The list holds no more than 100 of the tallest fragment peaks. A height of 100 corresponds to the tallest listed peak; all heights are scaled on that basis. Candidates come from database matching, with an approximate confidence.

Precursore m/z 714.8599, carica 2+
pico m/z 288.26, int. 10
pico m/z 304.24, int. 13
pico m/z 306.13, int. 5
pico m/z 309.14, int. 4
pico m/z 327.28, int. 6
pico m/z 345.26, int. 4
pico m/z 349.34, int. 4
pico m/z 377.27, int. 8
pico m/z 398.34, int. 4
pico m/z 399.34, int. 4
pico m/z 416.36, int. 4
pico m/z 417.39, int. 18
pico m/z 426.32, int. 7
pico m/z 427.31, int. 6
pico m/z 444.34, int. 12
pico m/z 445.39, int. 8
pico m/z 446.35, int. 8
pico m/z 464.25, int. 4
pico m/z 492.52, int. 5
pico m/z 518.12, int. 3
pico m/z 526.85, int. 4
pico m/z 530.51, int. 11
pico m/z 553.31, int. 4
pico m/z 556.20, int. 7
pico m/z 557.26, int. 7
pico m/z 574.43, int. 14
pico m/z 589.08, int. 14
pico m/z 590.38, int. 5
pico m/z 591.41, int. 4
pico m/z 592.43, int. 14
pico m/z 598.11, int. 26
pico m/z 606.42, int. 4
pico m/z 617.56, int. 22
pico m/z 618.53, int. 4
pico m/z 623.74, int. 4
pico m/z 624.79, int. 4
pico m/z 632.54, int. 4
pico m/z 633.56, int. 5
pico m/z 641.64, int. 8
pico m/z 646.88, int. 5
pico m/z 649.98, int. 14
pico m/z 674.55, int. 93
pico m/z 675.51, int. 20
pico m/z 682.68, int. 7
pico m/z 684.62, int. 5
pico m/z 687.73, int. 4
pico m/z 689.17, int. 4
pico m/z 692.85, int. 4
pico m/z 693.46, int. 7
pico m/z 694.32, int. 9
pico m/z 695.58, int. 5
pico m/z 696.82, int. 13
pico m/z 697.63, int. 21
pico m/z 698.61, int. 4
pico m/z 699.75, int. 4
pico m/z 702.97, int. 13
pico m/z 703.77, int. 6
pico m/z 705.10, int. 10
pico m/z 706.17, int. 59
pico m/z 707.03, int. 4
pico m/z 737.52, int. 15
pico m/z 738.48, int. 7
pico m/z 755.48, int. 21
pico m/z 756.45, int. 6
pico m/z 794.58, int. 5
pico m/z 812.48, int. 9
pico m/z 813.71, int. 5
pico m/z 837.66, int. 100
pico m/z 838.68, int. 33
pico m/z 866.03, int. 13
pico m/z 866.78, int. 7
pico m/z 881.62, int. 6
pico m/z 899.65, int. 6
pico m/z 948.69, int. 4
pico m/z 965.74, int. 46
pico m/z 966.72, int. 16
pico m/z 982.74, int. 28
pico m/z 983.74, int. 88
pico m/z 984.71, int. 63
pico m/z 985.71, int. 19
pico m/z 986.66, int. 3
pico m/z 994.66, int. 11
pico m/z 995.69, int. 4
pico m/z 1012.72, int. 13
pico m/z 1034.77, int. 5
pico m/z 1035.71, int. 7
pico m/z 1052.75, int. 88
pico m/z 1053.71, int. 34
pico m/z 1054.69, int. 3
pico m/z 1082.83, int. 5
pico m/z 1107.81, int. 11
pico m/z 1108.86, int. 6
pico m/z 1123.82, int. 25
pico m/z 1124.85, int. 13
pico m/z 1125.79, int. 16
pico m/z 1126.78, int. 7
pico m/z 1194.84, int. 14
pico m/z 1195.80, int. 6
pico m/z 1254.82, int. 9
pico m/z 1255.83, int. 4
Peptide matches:
1. FSAASQYGSLIER, probability 0.99
Monoisotopic mass: 1427.7045 Da
Mass error: +0.5 ppm
Matched intensity: 62%
Interpreted peaks:
ion	m/z
b3-H2O	288.26
y2	304.24
a4	349.34
b4	377.27
y3	417.39
b5-H2O	446.35
y4	530.51
b6-H2O	574.43
b6	592.43
y11(2+)	598.11
y5	617.56
y5 13C	618.53
y12(2+)	641.64
y6	674.55
y6 13C	675.51
prec-H2O(2+)	706.17
b7-H2O	737.52
b7	755.48
b7 13C	756.45
b8-H2O	794.58
b8	812.48
y7	837.66
y7 13C	838.68
b9-H2O	881.62
b9	899.65
y8-NH3	948.69
y8	965.74
y8 13C	966.72
b10-H2O	994.66
b10	1012.72
y9-H2O	1034.77
y9-NH3	1035.71
y9	1052.75
y9 13C	1053.71
b11-H2O	1107.81
y10	1123.82
y10 13C	1124.85
b11	1125.79
b11 13C	1126.78
y11	1194.84
y11 13C	1195.80
b12	1254.82
b12 13C	1255.83

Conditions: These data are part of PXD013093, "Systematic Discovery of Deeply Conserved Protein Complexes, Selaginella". The sample analysed here came from Selaginella moellendorffii. Native extract in Tris/NaCl/NP40 buffer; SEC or triple-column ion exchange (PolyWax, PolyWax, PolyCAT) HPLC fractionation; SP3 or ultrafiltration buffer exchange, reduction/alkylation, trypsin digest, C18 desalting; 75 min data-dependent LC-MS/MS on Orbitrap Fusion/Lumos. The sample: run type: fraction series; material: green tissue; extract: native protein extract, size exclusion chromatography; fraction: SEC fraction 26. The proteins underwent trypsin digestion. Note that the instrument was Orbitrap Fusion Lumos. Fragment masses are of low resolution, good to about 0.5 m/z.